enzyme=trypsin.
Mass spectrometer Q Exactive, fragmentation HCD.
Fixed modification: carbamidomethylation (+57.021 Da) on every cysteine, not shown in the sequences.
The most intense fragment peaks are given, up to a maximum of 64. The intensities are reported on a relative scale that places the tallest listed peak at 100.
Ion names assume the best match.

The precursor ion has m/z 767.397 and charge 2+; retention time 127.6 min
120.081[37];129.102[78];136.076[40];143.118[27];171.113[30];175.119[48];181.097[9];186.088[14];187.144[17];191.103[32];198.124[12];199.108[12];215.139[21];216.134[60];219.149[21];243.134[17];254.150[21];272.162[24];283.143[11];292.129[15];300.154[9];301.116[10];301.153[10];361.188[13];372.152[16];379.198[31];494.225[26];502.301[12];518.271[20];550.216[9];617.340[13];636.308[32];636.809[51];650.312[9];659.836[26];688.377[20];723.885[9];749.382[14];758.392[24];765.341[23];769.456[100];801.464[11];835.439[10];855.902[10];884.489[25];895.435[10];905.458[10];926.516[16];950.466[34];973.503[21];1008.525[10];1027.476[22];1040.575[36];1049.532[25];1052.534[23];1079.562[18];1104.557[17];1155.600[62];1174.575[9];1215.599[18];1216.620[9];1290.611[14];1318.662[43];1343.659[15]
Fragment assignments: 175.119 (y1), 502.301 (y4), 769.456 (y7), 884.489 (y8), 1040.575 (y10), 1155.600 (y11), 1318.662 (y12), 659.836 (y12^2), 723.885 (y13^2), 216.134 (b2), 379.198 (b3), 494.225 (b4), 650.312 (b6), 765.341 (b7), 198.124 (b2-H2O), 199.108 (b2-NH3), 361.188 (b3-H2O), 758.392 (p-H2O^2), 143.118 (int(AV-CO)), 171.113 (int(AV)), 136.076 (imm Y)
Candidates:
#1 SKYN(deam)GVDPAVVIDR (firm, 99%)
Modifications: deamidation on N4; Chemical formula: C67H108N18O23; Bond coverage: 8 of 13; Precursor neutral mass: 1532.779 Da; Order taken from the database: G5-V6, P8-V10, V11-D13